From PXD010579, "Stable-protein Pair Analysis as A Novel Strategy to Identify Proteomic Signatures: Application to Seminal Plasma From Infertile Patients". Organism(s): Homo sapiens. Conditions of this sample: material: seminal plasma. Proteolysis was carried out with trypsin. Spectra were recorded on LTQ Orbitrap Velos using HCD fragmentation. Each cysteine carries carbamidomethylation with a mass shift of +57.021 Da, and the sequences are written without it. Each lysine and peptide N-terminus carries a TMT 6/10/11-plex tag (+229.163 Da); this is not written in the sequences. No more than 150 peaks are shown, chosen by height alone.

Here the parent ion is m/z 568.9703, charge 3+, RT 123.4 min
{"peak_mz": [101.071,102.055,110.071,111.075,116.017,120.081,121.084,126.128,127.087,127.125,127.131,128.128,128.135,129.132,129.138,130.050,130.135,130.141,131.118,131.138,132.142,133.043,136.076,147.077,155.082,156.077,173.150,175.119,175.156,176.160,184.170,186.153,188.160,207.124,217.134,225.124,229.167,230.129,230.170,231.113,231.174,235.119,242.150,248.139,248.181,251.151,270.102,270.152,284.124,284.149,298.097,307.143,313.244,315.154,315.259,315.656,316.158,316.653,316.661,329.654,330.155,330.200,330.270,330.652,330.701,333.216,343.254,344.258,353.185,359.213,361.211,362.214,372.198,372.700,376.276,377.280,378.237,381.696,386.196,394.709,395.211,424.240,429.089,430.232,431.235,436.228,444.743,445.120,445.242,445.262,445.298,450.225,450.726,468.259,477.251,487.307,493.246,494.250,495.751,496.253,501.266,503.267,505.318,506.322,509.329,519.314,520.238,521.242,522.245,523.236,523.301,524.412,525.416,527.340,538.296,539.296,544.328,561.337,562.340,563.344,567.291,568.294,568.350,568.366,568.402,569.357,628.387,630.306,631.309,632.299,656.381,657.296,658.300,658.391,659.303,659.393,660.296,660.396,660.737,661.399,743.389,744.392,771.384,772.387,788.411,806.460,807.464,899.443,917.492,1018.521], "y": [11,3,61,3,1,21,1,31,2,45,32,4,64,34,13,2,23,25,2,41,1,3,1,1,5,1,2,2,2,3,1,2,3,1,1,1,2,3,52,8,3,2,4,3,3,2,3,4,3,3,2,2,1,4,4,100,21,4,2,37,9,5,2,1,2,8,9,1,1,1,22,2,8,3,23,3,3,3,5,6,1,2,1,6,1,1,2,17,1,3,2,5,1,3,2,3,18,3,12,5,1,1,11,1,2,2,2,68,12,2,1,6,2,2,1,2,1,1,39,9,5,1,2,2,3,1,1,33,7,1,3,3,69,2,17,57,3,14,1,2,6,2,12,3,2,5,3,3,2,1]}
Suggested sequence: MCHLQFPGEK 99%
Elemental formula: C70[13C]8H123N17[15N]2O19S2
Intensity explained: 74%
Bond coverage: 9 of 9
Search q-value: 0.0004
Species: Homo sapiens
Observed mass: 1703.889 Da
Stretches of unproven order: none
Peaks accounted for: 376.276 is y1, 505.318 is y2, 562.340 is y3, 659.393 is y4, 330.200 is y4^2+, 806.460 is y5, 361.211 is b1, 521.242 is b2, 658.300 is b3, 329.654 is b3^2+, 771.384 is b4, 386.196 is b4^2+, 899.443 is b5, 450.225 is b5^2+, 487.307 is y2-H2O, 544.328 is y3-H2O, 917.492 is y6-NH3, 333.216 is a1, 493.246 is a2, 630.306 is a3, 743.389 is a4, 127.087 is internal PG-CO, 155.082 is internal PG, 242.150 is internal LQ, 251.151 is internal HL, 270.102 is internal CH-CO, 284.124 is internal PGE, 298.097 is internal CH, 101.071 is imm. Q, 102.055 is imm. E, 110.071 is imm. H, 120.081 is imm. F, 133.043 is imm. C(cam), 230.170 is cleaved tag, 126.128 is reporter ion, 127.125 is reporter ion, 127.131 is reporter ion, 128.128 is reporter ion, 128.135 is reporter ion, 129.132 is reporter ion, 129.138 is reporter ion, 130.135 is reporter ion, 130.141 is reporter ion, 131.138 is reporter ion, 111.075 is imm. H isotope, 121.084 is imm. F isotope, 132.142 is reporter ion isotope, 231.174 is cleaved tag isotope, 330.155 is b3^2+ isotope, 330.701 is y4^2+ isotope, 362.214 is b1 isotope, 377.280 is y1 isotope, 450.726 is b5^2+ isotope, 494.250 is a2 isotope, 506.322 is y2 isotope, 522.245 is b2 isotope, 563.344 is y3 isotope, 631.309 is a3 isotope, 659.303 is b3 isotope, 660.396 is y4 isotope, 661.399 is y4 2nd isotope, 744.392 is a4 isotope, 772.387 is b4 isotope, 807.464 is y5 isotope